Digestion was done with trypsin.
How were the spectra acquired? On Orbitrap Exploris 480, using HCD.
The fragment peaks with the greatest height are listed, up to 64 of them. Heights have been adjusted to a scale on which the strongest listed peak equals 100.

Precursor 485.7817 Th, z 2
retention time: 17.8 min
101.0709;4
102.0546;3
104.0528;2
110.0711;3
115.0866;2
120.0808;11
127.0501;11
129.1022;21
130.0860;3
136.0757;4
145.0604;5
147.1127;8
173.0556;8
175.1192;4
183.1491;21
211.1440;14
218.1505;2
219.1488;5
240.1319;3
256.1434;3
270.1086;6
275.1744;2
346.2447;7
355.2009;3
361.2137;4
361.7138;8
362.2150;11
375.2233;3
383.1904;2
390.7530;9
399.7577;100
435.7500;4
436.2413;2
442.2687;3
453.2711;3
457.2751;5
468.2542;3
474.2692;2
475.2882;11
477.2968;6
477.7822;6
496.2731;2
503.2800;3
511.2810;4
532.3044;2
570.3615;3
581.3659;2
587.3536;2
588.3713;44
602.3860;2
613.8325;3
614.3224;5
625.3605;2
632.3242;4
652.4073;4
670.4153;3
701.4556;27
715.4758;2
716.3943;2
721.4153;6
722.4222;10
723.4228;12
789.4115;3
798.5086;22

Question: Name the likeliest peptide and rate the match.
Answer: GDPLLEKAK
Probability: 99%

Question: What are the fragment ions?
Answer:
147.1127,y1
218.1505,y2
346.2447,y3
475.2882,y4
588.3713,y5
701.4556,y6
798.5086,y7
399.7577,y7++
457.2751,y8++
173.0556,b2
270.1086,b3
383.1904,b4
496.2731,b5
129.1022,y1-H2O
130.0860,y1-NH3
570.3615,y5-H2O
390.7530,y7-H2O++
145.0604,a2
183.1491,PL-CO internal
211.1440,PL internal
442.2687,LEKA internal
453.2711,PLLE internal
581.3659,PLLEK internal
652.4073,PLLEKA internal
102.0546,imm. E

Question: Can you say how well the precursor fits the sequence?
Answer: Referenced to the computed m/z of 485.7820, the error is -0.7 ppm.

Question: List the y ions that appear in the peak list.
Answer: y1, y2, y3, y4, y5, y6, y7 and y8.

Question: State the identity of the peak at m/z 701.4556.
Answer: The peak at m/z 701.4556 belongs to y6, i.e. the last 6 residues (LLEKAK), charge 1+.

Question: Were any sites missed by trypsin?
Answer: missed=1; after K7.